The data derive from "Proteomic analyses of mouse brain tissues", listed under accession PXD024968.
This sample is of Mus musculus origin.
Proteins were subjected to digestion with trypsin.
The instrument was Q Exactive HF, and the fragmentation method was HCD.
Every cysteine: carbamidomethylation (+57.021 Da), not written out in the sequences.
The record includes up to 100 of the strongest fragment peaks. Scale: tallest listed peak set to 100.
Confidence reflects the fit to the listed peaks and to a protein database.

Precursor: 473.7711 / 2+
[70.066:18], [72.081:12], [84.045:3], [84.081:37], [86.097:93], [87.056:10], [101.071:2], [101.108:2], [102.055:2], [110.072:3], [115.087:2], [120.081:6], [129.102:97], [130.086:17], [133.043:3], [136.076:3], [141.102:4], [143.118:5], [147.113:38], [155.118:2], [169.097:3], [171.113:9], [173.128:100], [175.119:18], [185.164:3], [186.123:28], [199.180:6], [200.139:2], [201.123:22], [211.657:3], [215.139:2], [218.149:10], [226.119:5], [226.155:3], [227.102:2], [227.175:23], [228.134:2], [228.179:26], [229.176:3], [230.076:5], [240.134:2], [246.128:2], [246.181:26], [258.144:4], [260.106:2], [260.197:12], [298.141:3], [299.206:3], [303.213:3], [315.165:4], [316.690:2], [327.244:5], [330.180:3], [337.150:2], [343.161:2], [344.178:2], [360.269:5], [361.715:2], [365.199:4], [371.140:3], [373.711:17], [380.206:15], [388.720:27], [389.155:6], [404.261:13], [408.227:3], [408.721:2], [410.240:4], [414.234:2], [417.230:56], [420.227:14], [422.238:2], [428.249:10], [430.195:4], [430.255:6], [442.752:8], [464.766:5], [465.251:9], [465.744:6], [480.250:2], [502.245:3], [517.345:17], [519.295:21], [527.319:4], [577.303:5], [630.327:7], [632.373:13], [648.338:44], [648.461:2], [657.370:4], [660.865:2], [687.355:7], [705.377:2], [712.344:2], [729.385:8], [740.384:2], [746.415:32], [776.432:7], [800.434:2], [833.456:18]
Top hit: LGKEVCLK
Estimated confidence: near certain, 99%
Mods: only the fixed ones | Theoretical neutral mass: 945.5317 Da | Precursor error: -4.3 ppm | Backbone bonds with an ion: 7 of 7 | Protein's organism: Mus musculus | Order not shown by the fragments: none
Peak labels: y1 (147.113), y2 (260.197), y3 (420.227), y4 (519.295), y5 (648.338), y6 (776.432), y6(2+) (388.720), y7 (833.456), y7(2+) (417.230), b2 (171.113), b3 (299.206), b4 (428.249), b5 (527.319), b6 (687.355), b6(2+) (344.178), b7 (800.434), y1-18 (129.102), y1-17 (130.086), y5-18 (630.327), y6-17(2+) (380.206), y7-18(2+) (408.227), y7-17(2+) (408.721), b4-18 (410.240), a2 (143.118), p-18(2+) (464.766), int(GKE) (315.165), int(GKEV) (414.234), imm V (72.081), imm E-18 (84.045), imm K-17 (84.081), imm L/I (86.097), imm K (101.108), imm E (102.055), imm C(cam) (133.043)